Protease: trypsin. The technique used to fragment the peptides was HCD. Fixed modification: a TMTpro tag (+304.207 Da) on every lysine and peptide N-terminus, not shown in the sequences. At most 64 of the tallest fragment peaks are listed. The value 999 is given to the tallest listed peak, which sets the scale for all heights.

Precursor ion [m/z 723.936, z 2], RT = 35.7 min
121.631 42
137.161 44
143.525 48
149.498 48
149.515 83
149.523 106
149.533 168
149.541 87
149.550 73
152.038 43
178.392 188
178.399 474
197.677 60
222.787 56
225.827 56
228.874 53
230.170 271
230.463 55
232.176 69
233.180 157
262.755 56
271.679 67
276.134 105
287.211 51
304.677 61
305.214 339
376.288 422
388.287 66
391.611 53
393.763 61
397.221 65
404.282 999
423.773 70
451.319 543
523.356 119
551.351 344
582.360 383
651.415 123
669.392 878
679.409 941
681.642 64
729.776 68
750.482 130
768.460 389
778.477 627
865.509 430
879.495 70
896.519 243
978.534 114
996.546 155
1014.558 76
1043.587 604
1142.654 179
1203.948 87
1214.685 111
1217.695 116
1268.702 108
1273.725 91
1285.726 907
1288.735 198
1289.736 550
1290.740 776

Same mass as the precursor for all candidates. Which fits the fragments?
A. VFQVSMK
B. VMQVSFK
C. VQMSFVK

A = VFQVSMK. In terms of matched b and y ions, the counts are 12 for A, 4 for B and 4 for C.

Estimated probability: 99%
Fragment annotation: int FQ 276.134 | whole tag 305.214 | a_1 376.288 | b_1 404.282 | y_1 451.319 | a_2 523.356 | b_2 551.351 | y_2 582.360 | a_3 651.415 | y_3 669.392 | b_3 679.409 | a_4 750.482 | y_4 768.460 | b_4 778.477 | b_5 865.509 | y_5-NH3 879.495 | y_5 896.519 | b_6-H2O 978.534 | b_6 996.546 | y_6 1043.587